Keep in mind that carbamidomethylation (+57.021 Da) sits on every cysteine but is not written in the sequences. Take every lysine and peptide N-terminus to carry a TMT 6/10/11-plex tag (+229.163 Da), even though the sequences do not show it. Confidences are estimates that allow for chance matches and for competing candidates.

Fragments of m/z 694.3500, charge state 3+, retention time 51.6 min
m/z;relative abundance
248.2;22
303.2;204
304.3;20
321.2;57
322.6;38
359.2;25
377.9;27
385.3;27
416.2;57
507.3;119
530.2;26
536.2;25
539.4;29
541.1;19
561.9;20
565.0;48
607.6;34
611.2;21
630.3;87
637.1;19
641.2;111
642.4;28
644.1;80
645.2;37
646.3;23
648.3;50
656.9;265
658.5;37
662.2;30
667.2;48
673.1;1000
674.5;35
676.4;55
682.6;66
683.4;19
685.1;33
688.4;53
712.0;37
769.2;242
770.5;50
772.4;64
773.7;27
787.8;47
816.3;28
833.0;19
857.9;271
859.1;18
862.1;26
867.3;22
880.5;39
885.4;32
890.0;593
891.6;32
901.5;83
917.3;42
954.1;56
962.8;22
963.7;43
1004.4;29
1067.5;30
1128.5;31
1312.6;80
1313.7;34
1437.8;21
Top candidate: EGPQQPSGGLEQHGQFR
Estimated confidence: firm, 99%
Competing matches: nothing close
Mods: only the fixed ones
Chemical formula: C86[13C]4H138N27[15N]O29
Mass error: -0.4 ppm
Backbone bonds with an ion: 13 of 16
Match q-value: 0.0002
Source protein: Ribonucleases P/MRP protein subunit RPP25 (PAPYR_6540, A0ABQ8UJH5)
Observed mass: 2080.028 Da
Residues the ladder does not order: P3-Q4, P6-S7, G14-Q15
Labelled peaks:
359.2: b1
416.2: b2
507.3: y4
536.2: y9²⁺
565.0: y10²⁺
641.2: b4
644.1: y5
645.2: y5 isotope
656.9: y12²⁺
769.2: b5
772.4: y6
787.8: b13²⁺
862.1: y16²⁺
880.5: b15²⁺
901.5: y7
954.1: b16²⁺
1067.5: b9
1128.5: y10
1312.6: y12
1313.7: y12 isotope
1437.8: b12

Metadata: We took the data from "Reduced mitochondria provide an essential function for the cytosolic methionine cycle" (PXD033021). Sample: Paratrimastix pyriformis. The sample: material: cells; tmt channels: differential centrifugation subcellular fractions (LOPIT). enzyme=trypsin. Measured on Orbitrap Fusion (CID). Expect fragment mass errors of up to 0.5 m/z.